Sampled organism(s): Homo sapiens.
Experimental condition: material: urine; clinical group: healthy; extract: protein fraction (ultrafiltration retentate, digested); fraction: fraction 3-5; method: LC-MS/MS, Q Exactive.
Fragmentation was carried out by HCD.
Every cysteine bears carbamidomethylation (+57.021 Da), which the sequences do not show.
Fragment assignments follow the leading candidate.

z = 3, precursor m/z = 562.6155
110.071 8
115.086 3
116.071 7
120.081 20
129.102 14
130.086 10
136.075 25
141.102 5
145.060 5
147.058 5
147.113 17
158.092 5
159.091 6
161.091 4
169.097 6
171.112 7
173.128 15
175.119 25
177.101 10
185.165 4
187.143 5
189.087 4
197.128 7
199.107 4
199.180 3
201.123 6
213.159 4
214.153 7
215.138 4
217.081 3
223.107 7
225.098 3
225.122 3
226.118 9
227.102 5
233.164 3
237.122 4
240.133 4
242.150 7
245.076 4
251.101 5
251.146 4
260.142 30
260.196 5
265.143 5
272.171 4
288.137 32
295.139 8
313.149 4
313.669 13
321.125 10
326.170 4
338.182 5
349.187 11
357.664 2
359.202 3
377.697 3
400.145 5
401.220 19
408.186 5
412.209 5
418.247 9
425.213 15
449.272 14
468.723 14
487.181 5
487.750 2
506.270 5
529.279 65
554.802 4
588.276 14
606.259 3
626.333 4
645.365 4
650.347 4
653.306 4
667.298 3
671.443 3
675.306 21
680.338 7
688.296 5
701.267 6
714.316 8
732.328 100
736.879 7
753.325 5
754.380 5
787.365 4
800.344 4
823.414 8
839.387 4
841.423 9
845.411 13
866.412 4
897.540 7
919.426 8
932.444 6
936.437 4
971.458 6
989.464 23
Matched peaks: 175.119 y(1) +R, 338.182 y(2) +Y, 425.213 y(3) +S, 588.276 y(4) +Y, 675.306 y(5) +S, 732.328 y(6) +G, 845.411 y(7) +L, 932.444 y(8) +S, 989.464 y(9) +G, 288.137 b(2) +[+43.0058]-ML, 401.220 b(3) +L, 529.279 b(4) +Q, 626.333 b(5) +P, 841.423 b(8) +AGS, 158.092 y(1)-NH3, 408.186 y(3)-NH3, 714.316 y(6)-H2O, 357.664 y(6)-H2O²⁺, 971.458 y(9)-H2O, 680.338 b(6)-NH3, 823.414 b(8)-H2O, 147.058 a(1), 260.142 a(2), 141.102 internal PA-CO, 145.060 internal GS, 169.097 internal PA, 171.112 internal LG, 173.128 internal SL-CO, 201.123 internal SL, 214.153 internal LQ-CO, 223.107 internal SY-CO, 226.118 internal QP, 242.150 internal LQ, 251.101 internal SY, 313.149 internal PAGS, 136.075 imm Y
Assignment: [+43.0058]-MLLQPAGSLGSYSYR
Match probability: 99%
Molecular formula: C74H116N20O23S
Theoretical neutral mass: 1684.8243 Da
Share of listed intensity explained: 59%
Backbone bonds with an ion: 13 of 14
Protein match: Prostaglandin-H2 D-isomerase (PTGDS, P41222)
Residues: 94-108
Probably co-isolated: TPEVTCVVVDVSHED [z=3] - 199.107 b(2), 400.145 y(3), 688.296 b(6), 701.267 y(6), 787.365 b(7), 800.344 y(7)